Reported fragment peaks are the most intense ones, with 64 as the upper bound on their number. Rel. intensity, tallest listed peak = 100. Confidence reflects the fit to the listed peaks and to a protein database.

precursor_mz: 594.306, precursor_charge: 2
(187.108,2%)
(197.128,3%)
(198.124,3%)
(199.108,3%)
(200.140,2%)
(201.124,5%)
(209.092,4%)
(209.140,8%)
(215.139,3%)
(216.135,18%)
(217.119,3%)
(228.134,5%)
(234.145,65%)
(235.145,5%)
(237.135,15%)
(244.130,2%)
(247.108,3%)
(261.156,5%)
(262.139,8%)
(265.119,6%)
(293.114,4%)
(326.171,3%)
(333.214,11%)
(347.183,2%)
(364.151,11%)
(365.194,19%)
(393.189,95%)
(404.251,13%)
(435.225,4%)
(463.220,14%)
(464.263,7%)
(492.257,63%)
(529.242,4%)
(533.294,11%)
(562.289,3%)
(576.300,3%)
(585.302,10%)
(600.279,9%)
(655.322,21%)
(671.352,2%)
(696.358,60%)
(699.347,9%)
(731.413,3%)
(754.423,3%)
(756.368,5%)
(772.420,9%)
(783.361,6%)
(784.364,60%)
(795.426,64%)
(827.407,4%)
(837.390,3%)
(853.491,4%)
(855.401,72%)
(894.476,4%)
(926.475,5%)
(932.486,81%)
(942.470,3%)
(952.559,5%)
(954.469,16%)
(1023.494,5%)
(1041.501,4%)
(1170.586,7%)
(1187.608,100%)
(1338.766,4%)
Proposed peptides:
1. [Formyl]-NIHVYEAVSK: 90%
Elemental formula: C53H82N14O17
Calculated monoisotopic mass: 1186.5982 Da
Explained intensity: 87%
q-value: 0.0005
Organism: Saccharomyces cerevisiae
Measured neutral mass: 1186.597 Da
Stretches of unproven order: N1-I2
Peak assignments:
mz,ion
187.108,int. VS
209.140,int. HV-CO
216.135,y2-H2O
217.119,y2-NH3
228.134,a2
234.145,y2
237.135,int. HV
265.119,int. YE-CO
293.114,int. YE
333.214,y3
364.151,int. YEA
365.194,a3
393.189,b3
404.251,y4
463.220,int. VYEA
464.263,a4
492.257,b4
529.242,int. HVYE
533.294,y5
585.302,p-H2O^2+
655.322,b5
696.358,y6
756.368,a6
784.364,b6
795.426,y7
827.407,a7
837.390,b7-H2O
855.401,b7
926.475,a8
932.486,y8
954.469,b8
1023.494,b9-H2O
1041.501,b9
1187.608,p

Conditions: The biological source of the sample is Saccharomyces cerevisiae. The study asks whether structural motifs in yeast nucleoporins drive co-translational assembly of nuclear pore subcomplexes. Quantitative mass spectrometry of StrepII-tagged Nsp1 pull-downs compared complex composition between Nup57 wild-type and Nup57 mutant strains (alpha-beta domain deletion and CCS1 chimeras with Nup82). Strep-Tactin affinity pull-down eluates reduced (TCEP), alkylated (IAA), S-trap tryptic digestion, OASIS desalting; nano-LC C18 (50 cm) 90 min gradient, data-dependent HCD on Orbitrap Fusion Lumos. Sample conditions: material: affinity pull-down eluate. The proteins had been digested by trypsin. These spectra were measured on Orbitrap Fusion Lumos. Fragment m/z values are singly charged equivalents where a charge could be assigned, and as recorded otherwise.